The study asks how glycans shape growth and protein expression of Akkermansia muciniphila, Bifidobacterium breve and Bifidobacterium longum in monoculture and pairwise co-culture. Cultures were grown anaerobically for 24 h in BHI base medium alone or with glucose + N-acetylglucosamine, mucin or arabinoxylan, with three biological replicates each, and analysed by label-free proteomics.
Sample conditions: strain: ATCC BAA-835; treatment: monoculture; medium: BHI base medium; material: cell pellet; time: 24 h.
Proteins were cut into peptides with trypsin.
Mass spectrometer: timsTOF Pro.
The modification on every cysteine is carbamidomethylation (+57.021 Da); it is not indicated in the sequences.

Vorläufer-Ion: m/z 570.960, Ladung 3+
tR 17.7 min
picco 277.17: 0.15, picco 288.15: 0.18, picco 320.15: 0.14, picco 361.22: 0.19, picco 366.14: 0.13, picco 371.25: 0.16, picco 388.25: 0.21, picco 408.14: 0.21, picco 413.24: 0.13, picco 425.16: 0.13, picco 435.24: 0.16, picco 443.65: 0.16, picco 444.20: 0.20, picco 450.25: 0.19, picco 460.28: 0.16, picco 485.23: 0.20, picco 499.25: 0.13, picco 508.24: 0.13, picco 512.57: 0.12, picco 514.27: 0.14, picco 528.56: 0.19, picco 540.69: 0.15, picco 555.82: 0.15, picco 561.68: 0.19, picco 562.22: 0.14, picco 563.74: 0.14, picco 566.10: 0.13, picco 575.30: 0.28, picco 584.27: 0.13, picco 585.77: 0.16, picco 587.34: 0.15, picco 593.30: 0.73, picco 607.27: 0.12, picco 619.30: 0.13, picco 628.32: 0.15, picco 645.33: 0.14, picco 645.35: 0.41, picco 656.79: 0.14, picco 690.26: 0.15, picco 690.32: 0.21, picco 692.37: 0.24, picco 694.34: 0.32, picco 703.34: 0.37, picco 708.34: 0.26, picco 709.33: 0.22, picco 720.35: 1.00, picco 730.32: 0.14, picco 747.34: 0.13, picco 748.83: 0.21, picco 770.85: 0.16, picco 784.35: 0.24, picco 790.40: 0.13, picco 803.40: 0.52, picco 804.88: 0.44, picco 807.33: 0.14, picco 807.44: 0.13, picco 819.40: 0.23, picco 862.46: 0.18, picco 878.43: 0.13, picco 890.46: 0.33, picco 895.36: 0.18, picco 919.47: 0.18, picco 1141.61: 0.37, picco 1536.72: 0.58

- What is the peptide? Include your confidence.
  AKYDEILGLDGTPYR
Match confidence: high, 99%

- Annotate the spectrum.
  720.35 = b_6; 593.30 = y_5; 803.40 = y_7-H2O; 890.46 = b_8; 575.30 = y_5-H2O; 708.34 = y_6; 690.32 = y_6-H2O; 408.14 = internal-YDE; 862.46 = a_8; 288.15 = y_5-H2O(2+); 435.24 = y_3; 413.24 = internal-EILG; 878.43 = y_8; 607.27 = b_5

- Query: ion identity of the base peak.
  The identity of the m/z 720.35 peak is b_6: the first 6 residues (AKYDEI), charge 1+.

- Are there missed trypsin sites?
  The enzyme failed to cut after K2, giving a count of 1.

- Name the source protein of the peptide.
  Nitroreductase (Amuc_2137, B2UPR8), residues 167 to 181.